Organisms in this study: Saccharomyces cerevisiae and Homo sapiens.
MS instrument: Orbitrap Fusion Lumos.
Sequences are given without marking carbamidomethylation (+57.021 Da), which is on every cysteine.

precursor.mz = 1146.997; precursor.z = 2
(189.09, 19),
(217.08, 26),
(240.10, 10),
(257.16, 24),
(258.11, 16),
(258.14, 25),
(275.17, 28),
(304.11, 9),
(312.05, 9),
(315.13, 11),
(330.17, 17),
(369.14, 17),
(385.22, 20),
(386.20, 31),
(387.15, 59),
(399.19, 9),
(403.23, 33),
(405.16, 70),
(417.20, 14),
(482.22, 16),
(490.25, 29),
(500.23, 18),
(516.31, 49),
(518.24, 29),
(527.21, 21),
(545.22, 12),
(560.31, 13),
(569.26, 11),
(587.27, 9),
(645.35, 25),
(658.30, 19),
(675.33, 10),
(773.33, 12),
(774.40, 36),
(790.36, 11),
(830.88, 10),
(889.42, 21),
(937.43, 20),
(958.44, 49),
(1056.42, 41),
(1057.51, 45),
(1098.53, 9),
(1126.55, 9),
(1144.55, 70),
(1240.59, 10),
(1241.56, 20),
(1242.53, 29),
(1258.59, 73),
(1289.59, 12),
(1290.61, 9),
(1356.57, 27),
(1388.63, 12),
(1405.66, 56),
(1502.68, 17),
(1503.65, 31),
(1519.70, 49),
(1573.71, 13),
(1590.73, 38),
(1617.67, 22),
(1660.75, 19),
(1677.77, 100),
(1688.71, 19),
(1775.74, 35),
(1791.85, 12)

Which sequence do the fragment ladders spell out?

The neutral mass calculated from the precursor m/z 1146.997 and charge 2+ is 2291.979 Da.

y series, read from the C-terminus, beginning at water plus a proton (19.018):
y2 275.17: +256.15 = a gap, perhaps K + Q
y3 403.23: +128.06 = Q
y4 516.31: +113.08 = L/I
y5 645.35: +129.04 = E
y6 774.40: +129.05 = E
y7 889.42: +115.02 = D
y8 1056.42: +167.00 = S(+79.97)
y10 1242.53: +186.11 = a gap, perhaps S + V
y11 1356.57: +114.04 = N
y13 1617.67: +261.10 = a gap, perhaps F + N
y14 1688.71: +71.04 = A
y15 1775.74: +87.03 = S
MH+ minus the last y ion: 517.25 = a stretch that the mass alone does not identify

b ladder (N-terminus first), start = proton (1.007):
b2 189.09: +188.08 = a gap, perhaps S + T
b4 405.16: +216.07 = a gap, perhaps D + T, or E + S
b5 518.24: +113.08 = L/I
b? 790.36: +272.12 = a stretch that the mass alone does not identify
b? 937.43: +147.07 = F

The complement of y 1617.67 lies 114.04 from b 790.36: N

Together the steps give <188.08><216.07>LSANFN<186.11>S(ph)DEELQ<256.15>, with each open stretch written as its mass. L = Leu or Ile.

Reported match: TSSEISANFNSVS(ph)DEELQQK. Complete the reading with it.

TS accounts for the 188.08 gap (calc. 188.080).
SE accounts for the 216.07 gap (calc. 216.075).
SV accounts for the 186.11 gap (calc. 186.100).
QK accounts for the 256.15 gap (calc. 256.154).
Whole peptide: calculated 2291.979 Da, measured 2291.979.

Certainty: 99%
Fragment assignments: b2 (189.09), internal SE (217.08), y2-H2O (257.16), b3-H2O (258.11), y2-NH3 (258.14), y2 (275.17), internal SSE (304.11), internal SEI (330.17), y3-H2O (385.22), y3-NH3 (386.20), b4-H2O (387.15), y3 (403.23), b4 (405.16), internal SSEI (417.20), a5 (490.25), b5-H2O (500.23), y4 (516.31), b5 (518.24), b6-H2O (587.27), y5 (645.35), b7-H2O (658.30), b8-NH3 (773.33), y6 (774.40), b8 (790.36), y7 (889.42), b9 (937.43), y8-H3PO4 (958.44), y8 (1056.42), y9-H3PO4 (1057.51), y10-H3PO4 (1144.55), y10 (1242.53), y11-H3PO4 (1258.59), y11 (1356.57), y12-H3PO4 (1405.66), y13-H3PO4 (1519.70), y14-H3PO4 (1590.73), y13 (1617.67), y15-H3PO4 (1677.77), y14 (1688.71), y15 (1775.74)